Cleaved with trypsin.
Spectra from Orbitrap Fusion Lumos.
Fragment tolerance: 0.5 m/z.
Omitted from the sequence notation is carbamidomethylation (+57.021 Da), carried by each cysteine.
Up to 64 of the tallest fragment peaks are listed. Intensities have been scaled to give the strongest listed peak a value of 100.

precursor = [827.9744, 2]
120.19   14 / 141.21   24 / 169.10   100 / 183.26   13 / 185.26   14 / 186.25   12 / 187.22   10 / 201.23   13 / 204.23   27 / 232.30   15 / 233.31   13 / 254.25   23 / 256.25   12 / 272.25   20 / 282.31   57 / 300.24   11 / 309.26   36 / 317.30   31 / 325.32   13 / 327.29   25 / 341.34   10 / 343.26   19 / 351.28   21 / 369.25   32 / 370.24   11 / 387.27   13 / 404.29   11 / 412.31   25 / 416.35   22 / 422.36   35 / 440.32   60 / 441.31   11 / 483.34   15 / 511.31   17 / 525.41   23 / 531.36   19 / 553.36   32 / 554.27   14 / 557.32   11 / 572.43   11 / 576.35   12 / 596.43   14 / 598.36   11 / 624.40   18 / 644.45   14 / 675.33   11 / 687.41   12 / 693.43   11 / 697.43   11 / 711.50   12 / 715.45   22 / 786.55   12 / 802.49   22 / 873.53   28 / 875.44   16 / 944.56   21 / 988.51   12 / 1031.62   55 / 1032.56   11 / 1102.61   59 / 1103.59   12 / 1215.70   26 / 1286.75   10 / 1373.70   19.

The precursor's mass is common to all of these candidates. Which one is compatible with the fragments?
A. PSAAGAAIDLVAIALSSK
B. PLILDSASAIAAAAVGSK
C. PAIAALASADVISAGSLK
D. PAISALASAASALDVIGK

PAISALASAASALDVIGK, option D. A count of matched b and y ions gives 3 for A, 1 for B, 6 for C and 22 for D.

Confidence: 0.99
Annotation: 169.10 [b2]; 440.32 [b5]; 1102.61 [y12]; 282.31 [b3]; 1031.62 [y11]; 422.36 [b5-H2O]; 553.36 [b6]; 369.25 [b4]; 317.30 [y3]; 873.53 [y9]; 204.23 [y2]; 1215.70 [y13]; 412.31 [a5]; 141.21 [a2]; 525.41 [a6]; 254.25 [a3]; 416.35 [y4]; 802.49 [y8]; 715.45 [y7]; 351.28 [b4-H2O]; 944.56 [y10]; 531.36 [y5]; 1373.70 [y15]; 624.40 [b7]; 644.45 [y6]; 554.27 [b6 M+1]; 596.43 [a7]; 1103.59 [y12 M+1]; 687.41 [y15 2+]; 711.50 [b8]; 697.43 [y7-H2O]; 370.24 [b4 M+1]; 693.43 [b8-H2O]; 1032.56 [y11 M+1]; 300.24 [y3-NH3]; 441.31 [b5 M+1]; 1286.75 [y14]; 341.34 [a4]